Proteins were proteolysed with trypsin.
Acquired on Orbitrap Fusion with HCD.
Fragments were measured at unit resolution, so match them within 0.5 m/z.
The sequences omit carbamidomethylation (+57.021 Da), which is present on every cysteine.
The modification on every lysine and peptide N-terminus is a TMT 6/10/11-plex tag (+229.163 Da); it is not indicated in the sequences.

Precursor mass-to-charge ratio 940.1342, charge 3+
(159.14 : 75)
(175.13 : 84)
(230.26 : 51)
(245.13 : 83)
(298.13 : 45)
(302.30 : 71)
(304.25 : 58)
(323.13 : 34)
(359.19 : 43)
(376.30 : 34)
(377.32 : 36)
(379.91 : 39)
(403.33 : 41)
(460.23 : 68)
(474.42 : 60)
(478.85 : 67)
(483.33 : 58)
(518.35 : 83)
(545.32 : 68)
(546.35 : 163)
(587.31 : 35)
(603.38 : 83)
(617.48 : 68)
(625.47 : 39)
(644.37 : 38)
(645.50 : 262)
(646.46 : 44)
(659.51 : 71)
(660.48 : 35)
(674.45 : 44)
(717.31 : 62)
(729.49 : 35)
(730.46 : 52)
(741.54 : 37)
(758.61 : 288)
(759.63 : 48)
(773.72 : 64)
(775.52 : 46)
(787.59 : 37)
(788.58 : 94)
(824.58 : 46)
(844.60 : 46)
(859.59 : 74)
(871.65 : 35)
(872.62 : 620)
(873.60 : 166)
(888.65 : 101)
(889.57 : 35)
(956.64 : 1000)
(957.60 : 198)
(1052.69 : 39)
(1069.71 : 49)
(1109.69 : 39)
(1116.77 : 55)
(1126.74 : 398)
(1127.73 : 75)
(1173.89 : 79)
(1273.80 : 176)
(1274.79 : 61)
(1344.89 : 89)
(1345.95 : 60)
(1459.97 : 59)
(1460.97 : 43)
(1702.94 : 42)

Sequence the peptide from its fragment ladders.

Precursor m/z 940.1342 at 3+ works out to 2817.381 Da neutral mass.

y ions, from the C-terminus, starting at water plus a proton (19.018):
y1 175.13: +156.11 = R
y2 304.25: +129.12 = E
y3 403.33: +99.08 = V
y4 474.42: +71.09 = A
y5 545.32: +70.90 = A
y6 659.51: +114.19 = N
y7 788.58: +129.07 = E
y8 859.59: +71.01 = A
y9 956.64: +97.05 = P
y10 1069.71: +113.07 = L/I
y11 1126.74: +57.03 = G
y12 1273.80: +147.06 = F
y13 1344.89: +71.09 = A
y14 1459.97: +115.08 = D
y16 1702.94: +242.97 = a mass that would fit D + Q, or E + N, or G + W, or R + S
Taking the last y ion from MH+ leaves 1115.45 = a gap (residues unknown)

b ions, from the N-terminus, starting at a proton (1.007):
b ion 546.35: +545.34 = a mass that would fit C(+57.02) + R, after taking off the terminal +229.16
b ion 645.50: +99.15 = V
b ion 758.61: +113.11 = L/I
b ion 872.62: +114.01 = N
b ion 1116.77: +244.15 = a mass that would fit D + E, or F + P, or L/I + M, or M(+15.99) + P

Partial sequence: [545.34]VLN[244.15][242.97]DAFGLPAENAAVER. L stands for leucine or isoleucine, which have the same mass.

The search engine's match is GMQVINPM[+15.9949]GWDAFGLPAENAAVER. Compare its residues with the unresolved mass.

- [+229.1629]-GMQ: calculated 545.283, observed 545.34
- PM[+15.9949]: calculated 244.088, observed 244.15
- GW: calculated 243.101, observed 242.97
Total: 2817.378 Da calculated, 2817.381 Da from the precursor.

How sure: 0.99
Peak annotations:
159.14	imm W
175.13	y1
304.25	y2
403.33	y3
474.42	y4
478.85	y9(2+)
518.35	a3
545.32	y5
546.35	b3
617.48	a4
645.50	b4
646.46	b4 M+1
659.51	y6
660.48	y6 M+1
730.46	y14(2+)
741.54	b5-NH3
758.61	b5
759.63	b5 M+1
773.72	b12(2+)
788.58	y7
844.60	a6
859.59	y8
872.62	b6
873.60	b6 M+1
956.64	y9
957.60	y9 M+1
1052.69	y10-NH3
1069.71	y10
1109.69	y11-NH3
1116.77	b8
1126.74	y11
1127.73	y11 M+1
1273.80	y12
1274.79	y12 M+1
1344.89	y13
1345.95	y13 M+1
1459.97	y14
1460.97	y14 M+1
1702.94	y16